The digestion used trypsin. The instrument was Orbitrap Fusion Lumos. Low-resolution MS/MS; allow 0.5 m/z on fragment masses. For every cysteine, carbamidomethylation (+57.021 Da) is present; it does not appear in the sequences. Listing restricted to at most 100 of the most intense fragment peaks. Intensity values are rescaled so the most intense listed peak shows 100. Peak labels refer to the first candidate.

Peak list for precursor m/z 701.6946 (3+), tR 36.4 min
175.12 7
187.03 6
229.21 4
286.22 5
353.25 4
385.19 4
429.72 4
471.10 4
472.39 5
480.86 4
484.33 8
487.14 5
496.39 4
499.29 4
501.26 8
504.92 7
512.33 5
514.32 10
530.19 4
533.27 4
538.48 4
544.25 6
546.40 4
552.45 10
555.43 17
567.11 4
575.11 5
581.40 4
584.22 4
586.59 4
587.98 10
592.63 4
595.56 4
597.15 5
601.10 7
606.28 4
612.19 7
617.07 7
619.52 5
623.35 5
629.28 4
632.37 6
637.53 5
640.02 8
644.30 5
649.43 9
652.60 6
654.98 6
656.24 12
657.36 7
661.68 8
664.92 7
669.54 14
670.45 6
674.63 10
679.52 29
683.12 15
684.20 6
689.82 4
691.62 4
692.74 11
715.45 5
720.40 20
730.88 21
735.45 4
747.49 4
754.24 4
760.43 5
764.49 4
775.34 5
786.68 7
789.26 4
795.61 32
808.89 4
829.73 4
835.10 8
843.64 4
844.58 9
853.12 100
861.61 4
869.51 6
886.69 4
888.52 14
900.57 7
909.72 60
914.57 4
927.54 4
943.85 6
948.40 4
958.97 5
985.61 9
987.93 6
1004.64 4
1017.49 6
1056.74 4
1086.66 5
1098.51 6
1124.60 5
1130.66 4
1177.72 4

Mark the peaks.
y1+ +R: 175.12
y4+ +YTL: 552.45
y5+ +P: 649.43
y6+ +A: 720.40
y11++: 674.63
y12++ +L: 730.88
y13++ +E: 795.61
y14++ +D: 853.12
y15++ +I: 909.72
y16+++ +V: 640.02
b2+ +EG: 187.03
b3+ +V: 286.22
b5+ +ID: 514.32
b12++: 692.74

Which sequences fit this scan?
1. EGVIDELNERLDAPYTLR | 99%

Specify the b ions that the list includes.
b2, b3, b5 and b12.